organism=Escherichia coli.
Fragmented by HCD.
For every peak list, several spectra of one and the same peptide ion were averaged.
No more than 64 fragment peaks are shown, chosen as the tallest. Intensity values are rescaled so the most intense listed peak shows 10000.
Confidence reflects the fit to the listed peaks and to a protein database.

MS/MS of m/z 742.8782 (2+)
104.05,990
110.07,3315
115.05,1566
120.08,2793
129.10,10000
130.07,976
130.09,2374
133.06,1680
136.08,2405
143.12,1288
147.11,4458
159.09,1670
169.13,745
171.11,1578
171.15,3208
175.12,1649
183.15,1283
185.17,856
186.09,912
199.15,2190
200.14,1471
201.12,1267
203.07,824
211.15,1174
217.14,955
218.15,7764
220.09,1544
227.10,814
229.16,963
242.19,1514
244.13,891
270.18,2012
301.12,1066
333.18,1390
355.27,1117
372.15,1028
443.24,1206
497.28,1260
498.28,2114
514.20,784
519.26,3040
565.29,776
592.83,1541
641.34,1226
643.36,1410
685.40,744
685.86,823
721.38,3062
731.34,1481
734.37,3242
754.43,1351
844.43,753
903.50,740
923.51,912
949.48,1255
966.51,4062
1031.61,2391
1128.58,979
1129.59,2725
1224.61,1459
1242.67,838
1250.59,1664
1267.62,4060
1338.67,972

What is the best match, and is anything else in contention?
[Carbamyl]-AADALRLPDWDAK
Confidence: 99%
Alternatives: n/a

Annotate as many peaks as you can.
129.10 → y1-H2O+
218.15 → y2+
147.11 → y1+
966.51 → b9+
1267.62 → b11+
734.37 → prec-NH3++
519.26 → y4+
130.09 → y1-NH3+
159.09 → imm. W
1250.59 → b11-NH3+
115.05 → b1+
592.83 → y10++
731.34 → y6+
200.14 → y2-H2O+
333.18 → y3+
754.43 → b7+
183.15 → internal LP-CO
201.12 → y2-NH3+
949.48 → b9-NH3+
641.34 → b6+
211.15 → internal LP
301.12 → b3+
372.15 → b4+
186.09 → b2+
685.86 → y12++
514.20 → internal PDWD
844.43 → y7+

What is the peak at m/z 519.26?
m/z 519.26 represents y4+, namely the last 4 residues (WDAK), charge 1+.

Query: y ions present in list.
y1, y2, y3, y4, y6, y7, y10 and y12.